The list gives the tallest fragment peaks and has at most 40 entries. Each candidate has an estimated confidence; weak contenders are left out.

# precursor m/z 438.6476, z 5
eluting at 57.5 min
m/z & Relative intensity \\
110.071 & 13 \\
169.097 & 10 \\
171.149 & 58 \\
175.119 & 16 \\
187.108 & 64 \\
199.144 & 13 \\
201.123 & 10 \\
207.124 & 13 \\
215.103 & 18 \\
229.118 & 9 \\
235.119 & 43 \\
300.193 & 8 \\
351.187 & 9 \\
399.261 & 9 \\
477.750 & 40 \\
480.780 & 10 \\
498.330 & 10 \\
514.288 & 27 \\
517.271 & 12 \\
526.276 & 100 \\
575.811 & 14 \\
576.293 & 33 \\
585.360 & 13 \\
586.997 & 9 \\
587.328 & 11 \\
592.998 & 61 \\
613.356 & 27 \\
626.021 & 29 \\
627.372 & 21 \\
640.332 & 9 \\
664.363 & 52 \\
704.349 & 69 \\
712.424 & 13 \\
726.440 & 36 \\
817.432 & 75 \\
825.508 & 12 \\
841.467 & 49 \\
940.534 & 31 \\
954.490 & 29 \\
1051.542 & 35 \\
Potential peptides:
1. VVDVEK(me3)VVEVPHIQHTYR (85%)
Elemental formula: C100H161N27O28
Error: +0.5 ppm
Share of listed intensity explained: 80%
Backbone bonds with an ion: 12 of 17
Matched peaks:
- y1 +R, 175.119
- y4 +HTY, 576.293
- y5 +Q, 704.349
- y6 +I, 817.432
- y7 +H, 954.490
- y7^2, 477.750
- y8 +P, 1051.542
- y8^2, 526.276
- y8^3, 351.187
- y9^2 +V, 575.811
- y10^2 +E, 640.332
- y14^3, 592.998
- y15^3 +V, 626.021
- y16^3 +D, 664.363
- b2 +VV, 199.144
- b6, 712.424
- y8-H2O^2, 517.271
- a2, 171.149
- internal VD-CO, 187.108
- internal VE-CO, 201.123
- internal PH-CO, 207.124
- internal VD, 215.103
- internal VE, 229.118
- internal PH, 235.119
- internal EK(me3), 300.193
- internal VEK(me3), 399.261
- internal VEK(me3)V, 498.330
- internal DVEK(me3), 514.288
- imm. H, 110.071

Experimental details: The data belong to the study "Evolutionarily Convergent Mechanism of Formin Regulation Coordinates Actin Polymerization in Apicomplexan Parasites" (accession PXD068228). The sample was prepared from Toxoplasma gondii ME49. Sample conditions: strain: ME49; extract: in-gel tryptic digest. The protein sample was treated with trypsin for digestion. Source instrument: Orbitrap Eclipse.